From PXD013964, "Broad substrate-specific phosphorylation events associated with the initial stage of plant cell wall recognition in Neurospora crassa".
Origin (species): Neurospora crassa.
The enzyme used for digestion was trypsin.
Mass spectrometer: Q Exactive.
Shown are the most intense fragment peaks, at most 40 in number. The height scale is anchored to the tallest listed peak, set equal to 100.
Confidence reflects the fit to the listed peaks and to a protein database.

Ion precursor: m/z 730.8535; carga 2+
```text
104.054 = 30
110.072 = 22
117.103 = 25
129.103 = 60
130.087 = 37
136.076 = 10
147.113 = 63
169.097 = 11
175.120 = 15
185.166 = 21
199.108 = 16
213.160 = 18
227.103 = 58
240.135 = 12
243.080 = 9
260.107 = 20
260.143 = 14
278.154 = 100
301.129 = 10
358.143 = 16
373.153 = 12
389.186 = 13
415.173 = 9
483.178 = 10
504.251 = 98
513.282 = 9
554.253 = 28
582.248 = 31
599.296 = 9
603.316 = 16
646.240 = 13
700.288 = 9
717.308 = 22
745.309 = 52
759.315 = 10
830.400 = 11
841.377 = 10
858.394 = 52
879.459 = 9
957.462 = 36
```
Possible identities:
1. VC(cam)ANHYIVPEMK (prob. 0.99)
Chemical formula: C64H101N17O18S2; Theoretical neutral mass: 1459.6952 Da; Precursor error: -1.9 ppm; Explained intensity: 85%; Bonds covered: 7 of 11; From protein: Ran-specific GTPase-activating protein 1 (NCU00443, U9W553); Location: 160-171; Protein's organism: Neurospora crassa; Measured neutral mass: 1459.692 Da
Fragment assignments:
147.113 y1
278.154 y2
504.251 y4
603.316 y5
879.459 y7
260.107 b2
582.248 b5
745.309 b6
858.394 b7
957.462 b8
129.103 y1-H2O
130.087 y1-NH3
260.143 y2-H2O
389.186 y3-H2O
554.253 a5
830.400 a7
185.166 internal IV-CO
199.108 internal PE-CO
213.160 internal IV
227.103 internal PE
301.129 internal HY
358.143 internal PEM
415.173 internal NHY
483.178 internal C(cam)ANH
513.282 internal HYIV
104.054 immonium M
110.072 immonium H
136.076 immonium Y